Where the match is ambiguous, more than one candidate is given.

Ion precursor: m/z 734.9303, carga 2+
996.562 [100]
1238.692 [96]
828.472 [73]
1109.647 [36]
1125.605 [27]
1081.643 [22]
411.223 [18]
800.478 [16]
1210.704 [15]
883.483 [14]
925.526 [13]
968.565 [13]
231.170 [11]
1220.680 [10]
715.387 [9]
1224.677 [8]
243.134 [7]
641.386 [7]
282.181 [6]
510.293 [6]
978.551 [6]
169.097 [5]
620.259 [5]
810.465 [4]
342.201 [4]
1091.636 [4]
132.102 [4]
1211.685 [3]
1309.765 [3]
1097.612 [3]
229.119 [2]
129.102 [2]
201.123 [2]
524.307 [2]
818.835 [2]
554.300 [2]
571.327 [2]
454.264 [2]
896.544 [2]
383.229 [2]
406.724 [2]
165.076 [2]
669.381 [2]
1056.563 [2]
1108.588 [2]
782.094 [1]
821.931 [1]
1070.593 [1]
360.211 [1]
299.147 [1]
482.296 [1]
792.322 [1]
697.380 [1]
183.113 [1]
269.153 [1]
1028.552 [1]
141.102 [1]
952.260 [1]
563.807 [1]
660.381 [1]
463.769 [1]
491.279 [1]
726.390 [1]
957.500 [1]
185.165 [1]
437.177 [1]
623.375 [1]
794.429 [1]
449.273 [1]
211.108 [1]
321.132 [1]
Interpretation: LPRGFGSLPALEVL
P(correct): 99%
Lower-ranked matches: none
Modifications: none
Precursor mass error: +0.7 ppm
Explained intensity: 80%
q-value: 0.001
Taxon: Homo sapiens
Matched peaks:
y1: 132.102
y2: 231.170
y3: 360.211
y6: 641.386
b7: 715.387
b8: 828.472
b9: 925.526
b10: 996.562
b11: 1109.647
b12: 1238.692
b13^2: 669.381
y3-18: 342.201
y6-18: 623.375
b7-18: 697.380
b8-18: 810.465
b9-18^2: 454.264
b10-18: 978.551
b11-18: 1091.636
b12-18: 1220.680
b13-18^2: 660.381
a8: 800.478
a10: 968.565
a11: 1081.643
int. PA-28: 141.102
int. PA: 169.097
int. SL-18: 183.113
int. SL: 201.123
int. EV-18: 211.108
int. EV: 229.119
int. LE: 243.134
int. LPA: 282.181
int. PALE: 411.223
int. PALEV: 510.293

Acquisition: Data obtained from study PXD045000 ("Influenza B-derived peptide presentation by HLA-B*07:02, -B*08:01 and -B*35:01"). Biological source: Homo sapiens. Experimental condition: strain: C1R.B*07:02; material: B-lymphoblastoid cells; genotype: transfected with HLA-B*07:02; treatment: uninfected; extract: HLA class I peptides immunopurified with W6/32 antibody; fraction: pool 6. The peptides went into the measurement without being digested by a protease. Tandem mass spectra were obtained on Q Exactive.